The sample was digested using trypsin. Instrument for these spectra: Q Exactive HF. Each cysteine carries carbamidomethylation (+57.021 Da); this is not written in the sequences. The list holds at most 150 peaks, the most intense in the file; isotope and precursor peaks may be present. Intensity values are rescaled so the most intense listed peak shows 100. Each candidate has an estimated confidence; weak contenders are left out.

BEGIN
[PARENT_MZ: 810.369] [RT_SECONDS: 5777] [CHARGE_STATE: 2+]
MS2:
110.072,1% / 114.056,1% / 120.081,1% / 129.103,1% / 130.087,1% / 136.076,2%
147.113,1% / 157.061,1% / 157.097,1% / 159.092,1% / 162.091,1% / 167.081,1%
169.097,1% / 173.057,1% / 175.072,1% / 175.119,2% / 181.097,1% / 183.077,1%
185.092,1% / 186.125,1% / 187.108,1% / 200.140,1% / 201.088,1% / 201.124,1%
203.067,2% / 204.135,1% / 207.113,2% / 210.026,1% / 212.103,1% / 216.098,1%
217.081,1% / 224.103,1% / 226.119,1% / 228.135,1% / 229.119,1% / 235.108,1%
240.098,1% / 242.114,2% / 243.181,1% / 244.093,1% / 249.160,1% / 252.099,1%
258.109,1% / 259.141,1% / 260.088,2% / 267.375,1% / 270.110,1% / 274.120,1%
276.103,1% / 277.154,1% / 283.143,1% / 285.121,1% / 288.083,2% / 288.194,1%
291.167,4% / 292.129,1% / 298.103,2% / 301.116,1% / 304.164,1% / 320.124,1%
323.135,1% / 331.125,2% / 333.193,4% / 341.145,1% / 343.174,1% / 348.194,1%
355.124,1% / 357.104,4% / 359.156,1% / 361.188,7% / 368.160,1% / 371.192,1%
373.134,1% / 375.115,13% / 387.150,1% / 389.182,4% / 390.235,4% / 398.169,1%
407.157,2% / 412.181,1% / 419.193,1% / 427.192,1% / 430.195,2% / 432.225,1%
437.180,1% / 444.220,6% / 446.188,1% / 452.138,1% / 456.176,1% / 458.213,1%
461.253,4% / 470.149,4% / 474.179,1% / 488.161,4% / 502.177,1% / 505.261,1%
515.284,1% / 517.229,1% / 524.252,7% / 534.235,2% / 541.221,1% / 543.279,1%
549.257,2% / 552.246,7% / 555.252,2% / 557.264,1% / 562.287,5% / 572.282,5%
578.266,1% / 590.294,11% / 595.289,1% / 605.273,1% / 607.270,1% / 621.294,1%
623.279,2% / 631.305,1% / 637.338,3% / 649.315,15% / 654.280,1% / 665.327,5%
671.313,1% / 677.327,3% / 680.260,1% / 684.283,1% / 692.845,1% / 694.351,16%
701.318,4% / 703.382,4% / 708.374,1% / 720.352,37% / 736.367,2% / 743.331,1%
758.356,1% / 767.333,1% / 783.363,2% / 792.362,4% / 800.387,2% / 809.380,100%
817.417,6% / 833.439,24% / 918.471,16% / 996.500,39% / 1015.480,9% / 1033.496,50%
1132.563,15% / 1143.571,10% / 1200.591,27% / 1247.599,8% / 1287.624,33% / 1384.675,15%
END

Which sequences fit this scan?
[Acetyl]-ASDGDVDTNIEQWK (90%)

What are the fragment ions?
b1 114.056, y1-H2O 129.103, y1-NH3 130.087, y1 147.113, immonium W 159.092, b2-H2O 183.077, b2 201.088, SDG internal 260.088, DGD internal 288.083, b3-H2O 298.103, DTN internal 331.125, y2 333.193, b4-H2O 355.124, IEQ internal 371.192, b4 373.134, SDGD internal 375.115, DGDV internal 387.150, VDTN internal 430.195, y3-NH3 444.220, y3 461.253, b5-H2O 470.149, b5 488.161, y4-H2O 572.282, y4 590.294, y12-H2O++ 701.318, y5 703.382, y6-NH3 800.387, y6 817.417, y7 918.471, y8-H2O 1015.480, y8 1033.496, y9 1132.563, y10 1247.599